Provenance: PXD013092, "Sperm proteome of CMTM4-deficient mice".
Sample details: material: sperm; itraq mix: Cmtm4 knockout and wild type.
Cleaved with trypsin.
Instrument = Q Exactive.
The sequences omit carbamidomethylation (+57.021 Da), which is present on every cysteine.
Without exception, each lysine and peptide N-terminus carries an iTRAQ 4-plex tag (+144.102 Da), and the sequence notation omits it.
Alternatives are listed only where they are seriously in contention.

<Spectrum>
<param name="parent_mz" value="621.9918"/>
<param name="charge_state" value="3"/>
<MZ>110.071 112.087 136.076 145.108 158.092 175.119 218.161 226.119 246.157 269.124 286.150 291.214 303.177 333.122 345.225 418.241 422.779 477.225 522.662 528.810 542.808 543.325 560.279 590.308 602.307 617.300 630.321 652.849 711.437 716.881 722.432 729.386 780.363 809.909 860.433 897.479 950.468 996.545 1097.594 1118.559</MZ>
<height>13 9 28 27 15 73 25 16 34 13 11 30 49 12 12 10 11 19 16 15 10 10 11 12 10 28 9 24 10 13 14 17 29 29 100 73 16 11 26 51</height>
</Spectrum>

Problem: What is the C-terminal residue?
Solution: Arginine, i.e. R.

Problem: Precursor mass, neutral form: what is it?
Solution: With 1.00728 as the proton mass, (m/z − 1.00728) × 3 = 1862.954 Da.

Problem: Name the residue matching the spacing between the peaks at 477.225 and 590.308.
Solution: Peak-to-peak difference 113.083; matches leucine or isoleucine (L/I), residue mass 113.084.

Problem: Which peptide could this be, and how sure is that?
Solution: TCAIRPAGIYGAGEQR
Probability: 99%
Runners-up: nothing close

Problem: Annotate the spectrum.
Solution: 175.12 y1+ | 303.18 y2+ | 560.28 y5+ | 617.30 y6+ | 780.36 y7+ | 950.47 y9+ | 1118.56 y11+ | 809.91 y15++ | 246.16 b1+ | 477.23 b3+ | 590.31 b4+ | 542.81 b9++ | 652.85 b11++ | 716.88 b13++ | 158.09 y1-NH3+ | 286.15 y2-NH3+ | 729.39 b5-NH3+ | 897.48 b7-NH3+ | 218.16 a1+ | 226.12 PAG internal | 112.09 imm R-NH3 | 136.08 imm Y | 145.11 intact tag